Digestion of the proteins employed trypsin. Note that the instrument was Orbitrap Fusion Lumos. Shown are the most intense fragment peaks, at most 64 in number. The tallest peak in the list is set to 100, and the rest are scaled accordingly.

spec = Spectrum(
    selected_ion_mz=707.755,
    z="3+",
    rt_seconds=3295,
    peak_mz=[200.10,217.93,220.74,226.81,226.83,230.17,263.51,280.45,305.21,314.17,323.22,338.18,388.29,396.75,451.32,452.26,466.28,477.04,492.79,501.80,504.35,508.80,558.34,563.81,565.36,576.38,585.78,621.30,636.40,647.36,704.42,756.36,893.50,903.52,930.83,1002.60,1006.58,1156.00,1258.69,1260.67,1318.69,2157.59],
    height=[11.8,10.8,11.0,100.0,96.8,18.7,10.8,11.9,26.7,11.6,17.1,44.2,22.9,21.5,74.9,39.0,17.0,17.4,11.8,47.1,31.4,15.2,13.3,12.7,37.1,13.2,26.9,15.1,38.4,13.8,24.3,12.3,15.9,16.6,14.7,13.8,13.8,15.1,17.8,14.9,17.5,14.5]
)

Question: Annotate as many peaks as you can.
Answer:
451.32 y1+
565.36 y2+
636.40 y3+
893.50 y5+
1006.58 y6+
504.35 b2+
704.42 b4+
903.52 b6+
452.26 b6++
1002.60 b7+
501.80 b7++
558.34 b8++
492.79 b7-H2O++
305.21 intact tag

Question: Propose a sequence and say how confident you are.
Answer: AK[+304.2071]AEAQVIIEQANK[+304.2071]
Conf.: 99%
Competing matches: -

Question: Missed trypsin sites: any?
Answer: The count is 1, after K2.

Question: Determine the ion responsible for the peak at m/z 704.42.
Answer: Identity of m/z 704.42: b4+ - the first 4 residues (AKAE), charge 1+.